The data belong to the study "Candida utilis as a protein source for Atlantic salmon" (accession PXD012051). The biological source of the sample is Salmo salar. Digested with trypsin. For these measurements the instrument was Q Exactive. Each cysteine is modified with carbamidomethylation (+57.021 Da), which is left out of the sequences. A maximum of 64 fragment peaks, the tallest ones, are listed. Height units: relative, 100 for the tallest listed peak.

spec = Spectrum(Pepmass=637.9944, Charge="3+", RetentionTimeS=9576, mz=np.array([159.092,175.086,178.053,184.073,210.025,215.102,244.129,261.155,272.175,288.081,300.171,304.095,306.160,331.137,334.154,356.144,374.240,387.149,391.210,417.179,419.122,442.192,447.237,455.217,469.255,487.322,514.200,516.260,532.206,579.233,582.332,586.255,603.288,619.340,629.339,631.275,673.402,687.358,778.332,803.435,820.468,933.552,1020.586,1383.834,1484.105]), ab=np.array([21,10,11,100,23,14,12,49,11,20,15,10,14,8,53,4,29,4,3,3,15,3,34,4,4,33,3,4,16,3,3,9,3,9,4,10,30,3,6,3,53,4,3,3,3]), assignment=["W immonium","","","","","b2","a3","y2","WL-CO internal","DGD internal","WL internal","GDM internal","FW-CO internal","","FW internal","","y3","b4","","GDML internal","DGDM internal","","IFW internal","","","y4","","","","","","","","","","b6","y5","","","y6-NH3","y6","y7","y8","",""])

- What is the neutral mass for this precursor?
  A neutral mass of 1910.961 Da follows from (m/z − 1.00728) × 3.

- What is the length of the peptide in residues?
  The peptide is 16 residues long.

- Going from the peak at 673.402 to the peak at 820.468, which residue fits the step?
  A difference of 147.066 is observed; it matches phenylalanine (F), residue mass 147.068.

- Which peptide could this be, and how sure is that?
  VDGDMLFNSIFWLINK (prob. 99%)